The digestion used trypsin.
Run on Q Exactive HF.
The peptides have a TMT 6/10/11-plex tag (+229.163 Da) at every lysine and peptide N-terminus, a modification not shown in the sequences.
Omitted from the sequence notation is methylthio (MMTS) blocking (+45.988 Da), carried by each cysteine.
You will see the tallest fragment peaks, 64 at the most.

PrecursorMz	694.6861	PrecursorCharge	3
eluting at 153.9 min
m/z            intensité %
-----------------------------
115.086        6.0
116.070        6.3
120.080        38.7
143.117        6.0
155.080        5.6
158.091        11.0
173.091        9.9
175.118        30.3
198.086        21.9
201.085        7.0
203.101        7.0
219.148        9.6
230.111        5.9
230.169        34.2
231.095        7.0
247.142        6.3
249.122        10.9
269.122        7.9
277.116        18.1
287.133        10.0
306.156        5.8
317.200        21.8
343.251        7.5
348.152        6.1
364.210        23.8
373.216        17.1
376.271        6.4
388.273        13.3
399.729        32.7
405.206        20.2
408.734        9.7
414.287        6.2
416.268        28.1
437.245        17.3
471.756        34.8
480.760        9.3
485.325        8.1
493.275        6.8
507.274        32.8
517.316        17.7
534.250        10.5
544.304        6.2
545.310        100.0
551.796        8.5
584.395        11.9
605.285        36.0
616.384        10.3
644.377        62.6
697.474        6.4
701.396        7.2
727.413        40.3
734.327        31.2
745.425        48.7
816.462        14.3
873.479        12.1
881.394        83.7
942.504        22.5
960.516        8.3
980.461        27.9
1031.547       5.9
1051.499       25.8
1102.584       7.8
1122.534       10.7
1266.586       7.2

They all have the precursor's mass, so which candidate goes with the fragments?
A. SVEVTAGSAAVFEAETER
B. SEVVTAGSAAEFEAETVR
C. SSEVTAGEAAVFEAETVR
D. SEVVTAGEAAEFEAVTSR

A (SVEVTAGSAAVFEAETER). The matched b and y ions number 20 for A, 15 for B, 2 for C and 10 for D.

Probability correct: 99%
Peak assignments: 175.118 [y1], 405.206 [y3], 534.250 [y4], 605.285 [y5], 734.327 [y6], 881.394 [y7], 980.461 [y8], 1051.499 [y9], 1122.534 [y10], 1266.586 [y12], 317.200 [b1], 416.268 [b2], 545.310 [b3], 644.377 [b4], 745.425 [b5], 816.462 [b6], 873.479 [b7], 960.516 [b8], 1031.547 [b9], 1102.584 [b10], 158.091 [y1-NH3], 287.133 [y2-NH3], 727.413 [b5-H2O], 942.504 [b8-H2O], 388.273 [a2], 517.316 [a3], 616.384 [a4], 155.080 [int. TA-H2O], 173.091 [int. TA], 201.085 [int. EA], 203.101 [int. ET-CO], 219.148 [int. VF-CO], 230.111 [int. TAG], 231.095 [int. ET], 247.142 [int. VF], 249.122 [int. FE-CO], 277.116 [int. FE], 348.152 [int. FEA], 120.080 [imm(F)], 230.169 [intact tag]